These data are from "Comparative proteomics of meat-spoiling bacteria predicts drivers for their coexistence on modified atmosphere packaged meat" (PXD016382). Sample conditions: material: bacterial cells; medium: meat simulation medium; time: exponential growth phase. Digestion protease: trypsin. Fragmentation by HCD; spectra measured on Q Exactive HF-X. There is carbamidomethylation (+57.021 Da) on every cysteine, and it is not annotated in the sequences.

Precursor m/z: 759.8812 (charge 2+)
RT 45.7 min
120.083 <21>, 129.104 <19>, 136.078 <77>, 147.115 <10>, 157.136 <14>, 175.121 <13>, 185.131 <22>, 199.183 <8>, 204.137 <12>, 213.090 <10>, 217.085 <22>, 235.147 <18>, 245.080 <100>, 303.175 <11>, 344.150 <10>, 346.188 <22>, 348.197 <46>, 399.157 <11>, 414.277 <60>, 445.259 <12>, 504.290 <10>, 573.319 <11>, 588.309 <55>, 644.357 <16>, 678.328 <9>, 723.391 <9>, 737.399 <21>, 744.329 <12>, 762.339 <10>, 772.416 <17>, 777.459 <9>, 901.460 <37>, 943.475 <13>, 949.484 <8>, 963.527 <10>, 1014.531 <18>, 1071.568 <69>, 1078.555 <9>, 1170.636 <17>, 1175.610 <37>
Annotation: y(1) +K (147.115), y(2) +G (204.137), y(4) +PL (414.277), y(7) +YTV (777.459), y(9) +GE (963.527), y(10) +D (1078.555), y(11) +P (1175.610), y(11)++ (588.309), b(2) +DE (245.080), b(3) +V (344.150), y(1)-H2O (129.104), a(2) (217.085), int. PD (213.090), int. PDGE (399.157), immonium Y (136.078)
Candidate: DEVPDGEYTVPLGK (99%)
Modifications: none
Explained intensity: 49%
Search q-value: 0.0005
Protein: Alpha-ketoacid dehydrogenase subunit beta (CKN69_11245, A0A2R8A1G3)
Observed mass: 1517.748 Da
Looks chimeric with: ALYVGIEQAQVGNR (2+), giving y(1) (175.121), b(2) (185.131), y(3) (346.188), b(3) (348.197), y(4) (445.259), b(5) (504.290), y(5) (573.319), y(6) (644.357), y(7) (772.416), y(8) (901.460), y(10) (1071.568), y(11) (1170.636)